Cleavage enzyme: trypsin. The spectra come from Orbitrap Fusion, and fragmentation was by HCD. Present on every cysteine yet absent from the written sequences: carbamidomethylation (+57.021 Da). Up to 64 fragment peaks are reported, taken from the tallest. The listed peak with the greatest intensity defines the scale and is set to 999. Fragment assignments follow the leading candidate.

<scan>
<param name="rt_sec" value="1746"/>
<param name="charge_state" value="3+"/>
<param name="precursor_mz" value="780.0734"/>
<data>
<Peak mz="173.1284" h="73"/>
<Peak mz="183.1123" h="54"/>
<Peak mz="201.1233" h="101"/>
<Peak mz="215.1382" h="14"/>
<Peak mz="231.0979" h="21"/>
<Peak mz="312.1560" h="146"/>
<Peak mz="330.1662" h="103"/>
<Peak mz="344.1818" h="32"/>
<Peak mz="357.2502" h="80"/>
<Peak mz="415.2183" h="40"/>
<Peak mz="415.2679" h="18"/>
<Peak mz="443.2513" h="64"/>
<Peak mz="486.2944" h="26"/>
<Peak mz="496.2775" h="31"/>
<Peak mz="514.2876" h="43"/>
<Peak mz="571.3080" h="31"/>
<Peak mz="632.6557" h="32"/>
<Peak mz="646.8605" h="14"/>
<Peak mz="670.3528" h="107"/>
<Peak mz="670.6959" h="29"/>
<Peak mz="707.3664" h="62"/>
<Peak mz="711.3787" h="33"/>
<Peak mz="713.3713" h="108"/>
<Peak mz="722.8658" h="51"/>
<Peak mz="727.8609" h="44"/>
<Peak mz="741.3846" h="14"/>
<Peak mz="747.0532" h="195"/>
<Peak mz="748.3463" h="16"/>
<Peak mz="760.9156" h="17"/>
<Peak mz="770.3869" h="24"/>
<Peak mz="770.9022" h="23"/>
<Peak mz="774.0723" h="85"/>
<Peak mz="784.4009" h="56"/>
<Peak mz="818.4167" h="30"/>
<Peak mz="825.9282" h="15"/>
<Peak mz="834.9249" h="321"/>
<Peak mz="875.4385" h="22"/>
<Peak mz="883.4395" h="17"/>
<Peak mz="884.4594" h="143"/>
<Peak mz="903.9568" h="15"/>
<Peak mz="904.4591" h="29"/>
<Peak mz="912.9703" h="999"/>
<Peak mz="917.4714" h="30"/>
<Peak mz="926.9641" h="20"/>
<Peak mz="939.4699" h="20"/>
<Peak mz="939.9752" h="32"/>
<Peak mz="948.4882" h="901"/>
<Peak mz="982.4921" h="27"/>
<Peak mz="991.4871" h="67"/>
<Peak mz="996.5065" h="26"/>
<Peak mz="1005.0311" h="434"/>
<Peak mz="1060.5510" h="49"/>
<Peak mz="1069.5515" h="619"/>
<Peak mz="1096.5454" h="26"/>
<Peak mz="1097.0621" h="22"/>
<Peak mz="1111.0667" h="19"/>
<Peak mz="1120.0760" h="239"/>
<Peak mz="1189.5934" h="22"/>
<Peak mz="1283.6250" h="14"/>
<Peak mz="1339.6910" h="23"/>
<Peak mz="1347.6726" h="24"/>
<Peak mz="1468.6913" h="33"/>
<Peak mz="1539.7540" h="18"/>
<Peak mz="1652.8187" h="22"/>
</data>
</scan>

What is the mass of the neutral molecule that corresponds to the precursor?
In daltons, 2337.198, from (m/z − 1.00728) × 3.

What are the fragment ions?
173.13 -> a2, 183.11 -> b2-H2O, 201.12 -> b2, 215.14 -> internal TI, 231.10 -> internal TE, 312.16 -> b3-H2O, 330.17 -> b3, 344.18 -> internal TEL, 357.25 -> y3, 415.22 -> internal TELA, 443.25 -> b4, 486.29 -> y4, 496.28 -> b5-H2O, 514.29 -> b5, 571.31 -> b6, 646.86 -> b12^2, 670.35 -> y11^2, 711.38 -> b13^2, 713.37 -> y19^3, 727.86 -> y12^2, 747.05 -> y20^3, 760.92 -> b14^2, 774.07 -> prec-H2O^3, 784.40 -> y13^2, 818.42 -> y7, 825.93 -> y14-H2O^2, 834.92 -> y14^2, 883.44 -> b16^2, 884.46 -> y15^2, 903.96 -> y16-H2O^2, 904.46 -> y16-NH3^2, 912.97 -> y16^2, 917.47 -> y8, 926.96 -> b17^2, 939.47 -> y17-H2O^2, 939.98 -> y17-NH3^2, 948.49 -> y17^2, 982.49 -> b18-H2O^2, 991.49 -> b18^2, 996.51 -> y18-NH3^2, 1005.03 -> y18^2, 1060.55 -> y19-H2O^2, 1069.55 -> y19^2, 1096.55 -> b20^2, 1111.07 -> y20-H2O^2, 1120.08 -> y20^2, 1339.69 -> y11

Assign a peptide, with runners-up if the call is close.
VTELAGVTIDRHQ(deam)VNMSEPIK - near certain